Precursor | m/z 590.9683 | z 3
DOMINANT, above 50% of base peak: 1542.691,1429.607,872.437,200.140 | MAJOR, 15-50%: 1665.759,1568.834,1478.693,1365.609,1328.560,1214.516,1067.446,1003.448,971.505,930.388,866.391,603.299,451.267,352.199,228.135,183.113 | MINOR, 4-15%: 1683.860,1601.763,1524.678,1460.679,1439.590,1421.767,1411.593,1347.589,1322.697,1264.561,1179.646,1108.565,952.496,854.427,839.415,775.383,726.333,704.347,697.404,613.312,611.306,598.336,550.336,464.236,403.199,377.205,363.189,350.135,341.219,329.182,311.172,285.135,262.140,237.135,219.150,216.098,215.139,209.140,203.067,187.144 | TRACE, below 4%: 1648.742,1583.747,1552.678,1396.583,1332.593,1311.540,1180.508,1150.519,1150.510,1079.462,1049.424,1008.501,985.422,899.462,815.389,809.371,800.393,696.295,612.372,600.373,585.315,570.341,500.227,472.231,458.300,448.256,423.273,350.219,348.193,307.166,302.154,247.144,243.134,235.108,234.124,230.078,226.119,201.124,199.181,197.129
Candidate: SDFVTLHVPATPETEK [very strong]
PTMs: none
Formula: C79H123N19O27
Precursor error: -0.3 ppm
Matched intensity: 27%
Neutral mass: 1769.883 Da
Residues the ladder does not order: T5-L6, P12-E13, T14-K16
Ion assignments: {"872.44": "y8", "603.30": "y5", "352.20": "internal-TLH", "971.51": "y9", "1568.83": "y14", "451.27": "internal-VTLH", "1108.57": "y10", "203.07": "b2", "1322.70": "y12", "1421.77": "y13", "350.14": "b3", "854.43": "y8-H2O", "704.35": "y6", "377.21": "y3", "1683.86": "y15", "775.38": "y7", "800.39": "b7", "350.22": "internal-LHV", "899.46": "b8", "348.19": "internal-FVT", "302.15": "y5++"}

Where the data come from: The biological source of the sample is Saccharomyces cerevisiae. Digestion enzyme: trypsin. Source instrument: Orbitrap Fusion Lumos. Note that fragments of known charge are reported as if singly charged.